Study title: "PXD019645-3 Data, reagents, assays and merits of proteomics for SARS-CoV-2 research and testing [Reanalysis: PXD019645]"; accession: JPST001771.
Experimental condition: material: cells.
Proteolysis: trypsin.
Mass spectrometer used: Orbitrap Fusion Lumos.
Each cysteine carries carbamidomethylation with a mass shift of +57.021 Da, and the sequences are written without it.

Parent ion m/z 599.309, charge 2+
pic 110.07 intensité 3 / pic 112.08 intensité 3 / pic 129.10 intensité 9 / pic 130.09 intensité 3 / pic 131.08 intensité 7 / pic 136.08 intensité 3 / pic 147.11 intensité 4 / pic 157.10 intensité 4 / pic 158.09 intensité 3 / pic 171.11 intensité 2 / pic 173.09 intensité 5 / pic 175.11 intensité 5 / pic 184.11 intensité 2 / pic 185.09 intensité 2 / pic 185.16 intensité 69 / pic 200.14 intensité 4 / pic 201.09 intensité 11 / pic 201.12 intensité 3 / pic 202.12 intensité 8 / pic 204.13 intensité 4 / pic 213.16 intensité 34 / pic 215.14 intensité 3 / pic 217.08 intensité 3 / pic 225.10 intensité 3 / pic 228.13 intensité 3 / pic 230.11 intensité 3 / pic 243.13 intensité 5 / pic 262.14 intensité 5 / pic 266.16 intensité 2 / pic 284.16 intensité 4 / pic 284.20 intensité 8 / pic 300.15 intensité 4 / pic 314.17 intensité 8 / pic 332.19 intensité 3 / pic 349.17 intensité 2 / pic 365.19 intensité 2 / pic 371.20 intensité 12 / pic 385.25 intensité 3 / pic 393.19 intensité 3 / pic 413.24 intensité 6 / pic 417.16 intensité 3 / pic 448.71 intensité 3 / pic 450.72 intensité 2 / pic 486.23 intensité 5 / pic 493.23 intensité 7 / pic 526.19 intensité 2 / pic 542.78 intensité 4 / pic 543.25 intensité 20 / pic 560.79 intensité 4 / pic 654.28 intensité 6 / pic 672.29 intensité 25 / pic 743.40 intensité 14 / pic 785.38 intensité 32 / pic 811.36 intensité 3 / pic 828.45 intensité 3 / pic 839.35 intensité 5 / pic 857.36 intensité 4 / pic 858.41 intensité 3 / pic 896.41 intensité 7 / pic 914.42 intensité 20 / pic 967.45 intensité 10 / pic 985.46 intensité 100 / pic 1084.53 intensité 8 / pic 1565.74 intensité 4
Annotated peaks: 147.11 -> y1 | 371.20 -> y3 | 486.23 -> y4 | 543.25 -> y5 | 672.29 -> y6 | 785.38 -> y7 | 393.19 -> y7^2 | 914.42 -> y8 | 985.46 -> y9 | 493.23 -> y9^2 | 1084.53 -> y10 | 542.78 -> y10^2 | 213.16 -> b2 | 284.20 -> b3 | 413.24 -> b4 | 129.10 -> y1-H2O | 130.09 -> y1-NH3 | 266.16 -> y2-H2O | 654.28 -> y6-H2O | 896.41 -> y8-H2O | 448.71 -> y8-H2O^2 | 967.45 -> y9-H2O | 185.16 -> a2 | 385.25 -> a4 | 171.11 -> internal-VA | 173.09 -> internal-AE-CO | 201.09 -> internal-AE | 215.14 -> internal-EL-CO | 225.10 -> internal-SH | 243.13 -> internal-EL | 300.15 -> internal-VAE | 110.07 -> imm H
ID: LVAELEGDSHK (confident, 99%)
Mods: none
Calculated monoisotopic mass: 1196.6037 Da
Intensity explained: 77%
Bond coverage: 9 of 10
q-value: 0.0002
Residues whose order the peaks leave open: S9-H10